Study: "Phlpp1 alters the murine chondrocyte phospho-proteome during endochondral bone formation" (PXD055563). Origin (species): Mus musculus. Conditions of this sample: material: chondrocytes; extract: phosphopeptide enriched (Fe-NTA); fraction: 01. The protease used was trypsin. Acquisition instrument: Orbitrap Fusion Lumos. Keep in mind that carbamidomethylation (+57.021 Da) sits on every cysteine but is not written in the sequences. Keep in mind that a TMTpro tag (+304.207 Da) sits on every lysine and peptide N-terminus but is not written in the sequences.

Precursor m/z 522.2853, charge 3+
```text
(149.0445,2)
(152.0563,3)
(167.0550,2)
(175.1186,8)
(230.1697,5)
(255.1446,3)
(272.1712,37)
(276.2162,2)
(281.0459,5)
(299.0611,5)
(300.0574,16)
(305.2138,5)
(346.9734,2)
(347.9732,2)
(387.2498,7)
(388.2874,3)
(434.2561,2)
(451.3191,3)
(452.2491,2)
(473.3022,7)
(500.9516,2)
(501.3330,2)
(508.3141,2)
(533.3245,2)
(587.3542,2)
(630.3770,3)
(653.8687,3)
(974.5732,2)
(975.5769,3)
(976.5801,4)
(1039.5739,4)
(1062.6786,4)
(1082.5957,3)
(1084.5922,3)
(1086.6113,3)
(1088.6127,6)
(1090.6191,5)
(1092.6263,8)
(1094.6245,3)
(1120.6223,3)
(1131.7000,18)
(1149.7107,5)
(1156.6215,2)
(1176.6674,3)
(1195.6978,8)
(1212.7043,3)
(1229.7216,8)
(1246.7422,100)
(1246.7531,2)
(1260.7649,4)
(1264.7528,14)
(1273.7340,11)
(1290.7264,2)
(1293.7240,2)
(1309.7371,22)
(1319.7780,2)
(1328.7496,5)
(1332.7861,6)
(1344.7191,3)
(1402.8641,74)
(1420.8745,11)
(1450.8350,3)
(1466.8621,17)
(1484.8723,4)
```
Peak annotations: y1 at 175.1186, y2-NH3 at 255.1446, y2 at 272.1712, cleaved tag at 305.2138, y4-H3PO4++ at 387.2498, b1 at 452.2491, prec-CH4SO+++ at 500.9516, b2-CH4SO at 501.3330, y6-H3PO4++ at 508.3141, b3-CH4SO at 630.3770, b4-CH4SO at 1062.6786, b5-H3PO4 at 1195.6978
Leading candidate: M(+15.99)LEKS(+79.97)PR
Conf.: highly likely, 90%
Modified residues: oxidation on M1 and phosphorylation on S5 | Monoisotopic mass: 1563.8341 Da | Bond coverage: 3 of 6 | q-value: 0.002 | Protein: Pyridoxal-dependent decarboxylase domain-containing protein 1 (Pdxdc1, Q99K01) | Position in protein: 26-32 | Species: Mus musculus | Measured neutral mass: 1563.834 Da